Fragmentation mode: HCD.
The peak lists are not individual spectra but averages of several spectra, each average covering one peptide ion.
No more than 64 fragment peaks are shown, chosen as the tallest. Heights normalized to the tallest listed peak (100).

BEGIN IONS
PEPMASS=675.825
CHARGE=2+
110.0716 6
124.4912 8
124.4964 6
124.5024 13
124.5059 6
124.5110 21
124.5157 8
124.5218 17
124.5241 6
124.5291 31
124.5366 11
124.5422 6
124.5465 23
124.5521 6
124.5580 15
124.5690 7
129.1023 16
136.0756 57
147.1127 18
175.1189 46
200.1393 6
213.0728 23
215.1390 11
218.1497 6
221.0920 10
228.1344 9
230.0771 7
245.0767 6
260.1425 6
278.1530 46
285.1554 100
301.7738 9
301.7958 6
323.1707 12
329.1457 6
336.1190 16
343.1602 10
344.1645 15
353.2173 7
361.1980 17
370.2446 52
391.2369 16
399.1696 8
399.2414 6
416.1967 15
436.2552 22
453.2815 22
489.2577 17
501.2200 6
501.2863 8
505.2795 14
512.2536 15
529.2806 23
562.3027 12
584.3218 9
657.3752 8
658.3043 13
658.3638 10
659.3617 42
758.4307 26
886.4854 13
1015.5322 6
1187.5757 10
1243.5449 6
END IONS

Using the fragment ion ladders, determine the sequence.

The precursor's neutral mass is 1349.635 Da, given m/z 675.825 and charge 2+.

y series read C-terminus first; origin at water plus a proton (19.018):
y1 175.1189: +156.1011 = R
y2 361.1980: +186.0791 = W
y3 489.2577: +128.0597 = Q
y(n) 659.3617: +170.1040 = a gap that may be A + V, or G + L/I (this step gives no order)
y(n) 758.4307: +99.0690 = V
y(n) 886.4854: +128.0547 = Q
y(n) 1015.5322: +129.0468 = E
y(n) 1187.5757: +172.0435 = a gap that may be D + G (this step gives no order)
Going from the last y ion to the whole peptide (MH+): 163.07 = Y

We read the b series from the N-terminus, starting from a proton (1.007):
b2 221.0920: +220.0847 = a gap that may be G + Y (this step gives no order)
b3 336.1190: +115.0270 = D

Joining the ladders at b 221.0920 and y 1187.5757: 57.02 = G

Sequence with mass gaps: YGDEQV<170.1040>QWR.

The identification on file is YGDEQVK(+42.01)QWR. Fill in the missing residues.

Gap 170.1040 -> K(+42.01) (170.106)
Peptide mass: 1349.636 Da (calculated).

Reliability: 0.99
Peak assignments:
136.0756 → imm(Y)
175.1189 → y1
659.3617 → y4
758.4307 → y5
489.2577 → y3
361.1980 → y2
336.1190 → b3
886.4854 → y6
1187.5757 → y9
221.0920 → b2
584.3218 → int(VK(+42.01)QW)
1015.5322 → y7